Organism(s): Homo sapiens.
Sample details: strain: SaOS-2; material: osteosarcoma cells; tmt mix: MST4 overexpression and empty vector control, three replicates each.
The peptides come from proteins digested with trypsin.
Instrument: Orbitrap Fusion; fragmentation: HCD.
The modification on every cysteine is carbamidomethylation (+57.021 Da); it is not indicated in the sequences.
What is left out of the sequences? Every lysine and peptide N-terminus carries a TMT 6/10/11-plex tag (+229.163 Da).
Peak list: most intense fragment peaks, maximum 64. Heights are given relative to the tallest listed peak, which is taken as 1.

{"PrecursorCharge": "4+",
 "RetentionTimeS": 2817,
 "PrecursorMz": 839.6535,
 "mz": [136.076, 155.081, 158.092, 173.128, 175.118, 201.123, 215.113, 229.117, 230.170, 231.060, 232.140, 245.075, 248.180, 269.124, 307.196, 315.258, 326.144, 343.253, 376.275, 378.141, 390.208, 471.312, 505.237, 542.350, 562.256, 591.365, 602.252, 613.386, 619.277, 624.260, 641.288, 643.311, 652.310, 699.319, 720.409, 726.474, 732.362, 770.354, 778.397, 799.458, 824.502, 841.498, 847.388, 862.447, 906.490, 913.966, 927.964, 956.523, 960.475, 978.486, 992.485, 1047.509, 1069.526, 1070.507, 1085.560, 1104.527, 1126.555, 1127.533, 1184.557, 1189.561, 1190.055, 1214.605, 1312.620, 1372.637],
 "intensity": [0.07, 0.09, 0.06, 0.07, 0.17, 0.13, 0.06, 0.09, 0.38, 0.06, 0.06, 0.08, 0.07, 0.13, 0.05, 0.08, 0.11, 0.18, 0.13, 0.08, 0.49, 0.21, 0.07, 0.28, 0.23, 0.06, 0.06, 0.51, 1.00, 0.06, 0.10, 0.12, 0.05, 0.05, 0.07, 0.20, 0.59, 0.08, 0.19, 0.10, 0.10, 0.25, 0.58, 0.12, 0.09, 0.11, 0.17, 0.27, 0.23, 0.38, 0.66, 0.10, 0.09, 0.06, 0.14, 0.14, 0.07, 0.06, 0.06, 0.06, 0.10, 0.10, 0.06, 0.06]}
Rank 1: LQAALDDEEAGGRPAMEPGNGSLDLGGDSAGR
Estimated probability: 99%
Mods: only the fixed ones
Elemental formula: C134[13C]4H224N41[15N]O53S
Theoretical neutral mass: 3354.5949 Da
Cleavages seen: 25 of 31
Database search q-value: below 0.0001
Protein match: Heterogeneous nuclear ribonucleoprotein U (HNRNPU, Q00839)
Location: 38-69
Residues whose order the peaks leave open: A10-R13, P14-A15, P18-G19, S29-A30
Explained peaks: y1 175.12, y2 232.14, y4 390.21, y5 505.24, y6 562.26, y7 619.28, y8 732.36, y9 847.39, y10 960.48, y11 1047.51, y12 1104.53, y15 1372.64, b1 343.25, b2 471.31, b3 542.35, b4 613.39, b5 726.47, b6 841.50, b7 956.52, b8 1085.56, b9 1214.61, b13 2+ 778.40, b15 2+ 862.45, b16 2+ 927.96, b17 2+ 992.49, b19 2+ 1069.53, b24 2+ 1312.62, y1-NH3 158.09, y2-NH3 215.11, y7-NH3 602.25, b22-H2O 2+ 1189.56, b22-NH3 2+ 1190.06, a1 315.26, int(PG) 155.08, int(SL-CO) 173.13, int(SL) 201.12, int(LD) 229.12, int(DD) 231.06, int(DE) 245.08, int(PGN) 269.12, int(PGNG) 326.14, intact tag 230.17